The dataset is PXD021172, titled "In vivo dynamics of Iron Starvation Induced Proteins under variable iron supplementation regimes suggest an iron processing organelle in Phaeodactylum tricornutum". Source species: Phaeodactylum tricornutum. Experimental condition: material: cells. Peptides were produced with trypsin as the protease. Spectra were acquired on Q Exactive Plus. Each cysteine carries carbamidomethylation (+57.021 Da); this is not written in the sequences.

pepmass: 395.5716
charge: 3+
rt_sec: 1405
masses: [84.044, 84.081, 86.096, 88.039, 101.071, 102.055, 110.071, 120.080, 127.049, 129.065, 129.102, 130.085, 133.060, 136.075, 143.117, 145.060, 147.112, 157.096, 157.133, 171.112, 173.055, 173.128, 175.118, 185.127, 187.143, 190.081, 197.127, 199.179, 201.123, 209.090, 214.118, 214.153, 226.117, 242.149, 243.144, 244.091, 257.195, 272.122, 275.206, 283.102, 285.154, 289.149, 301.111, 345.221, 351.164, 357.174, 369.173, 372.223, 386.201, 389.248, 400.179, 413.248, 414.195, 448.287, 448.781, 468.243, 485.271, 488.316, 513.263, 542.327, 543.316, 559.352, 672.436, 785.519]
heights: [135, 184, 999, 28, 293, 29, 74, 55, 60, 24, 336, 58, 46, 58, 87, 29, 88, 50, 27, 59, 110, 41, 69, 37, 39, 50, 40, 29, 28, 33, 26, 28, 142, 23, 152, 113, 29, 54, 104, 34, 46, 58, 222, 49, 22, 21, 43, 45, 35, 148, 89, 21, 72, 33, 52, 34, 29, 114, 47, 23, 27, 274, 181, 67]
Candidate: VGDQLLAVNKK
Est. probability: 99%
Also possible: n/a
Mods: none; Formula: C52H93N15O16; Calculated mass: 1183.6925 Da; Matched intensity: 80%; Bonds covered: 10 of 10; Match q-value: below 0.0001; Source protein: PDZ domain-containing protein (PTTT1_LOCUS10363, A0A8J9X493); Location: 97-107
Annotated peaks: [(86.096, "Imm-L/I"), (129.102, "a2"), (101.071, "Imm-Q"), (559.352, "y5"), (301.111, "int. GDQ"), (84.081, "Imm-K-NH3"), (672.436, "y6"), (243.144, "int. NK"), (389.248, "y3"), (84.044, "Imm-Q-NH3"), (488.316, "y4"), (244.091, "int. DQ"), (173.055, "int. GD"), (275.206, "y2"), (400.179, "b4"), (147.112, "y1"), (143.117, "int. AV-CO"), (414.195, "int. GDQL"), (785.519, "y7"), (171.112, "int. AV"), (130.085, "y1-NH3"), (272.122, "b3"), (448.781, "y8-NH3++"), (157.096, "b2"), (513.263, "b5"), (285.154, "int. AVN"), (372.223, "y3-NH3"), (185.127, "int. LA"), (257.195, "y2-H2O"), (485.271, "a5"), (145.060, "int. GD-CO"), (214.153, "int. QL-CO"), (88.039, "Imm-D"), (157.133, "int. LA-CO"), (543.316, "y10++"), (214.118, "int. VN"), (542.327, "y5-NH3"), (242.149, "int. QL"), (413.248, "int. AVNK"), (357.174, "int. DQL")]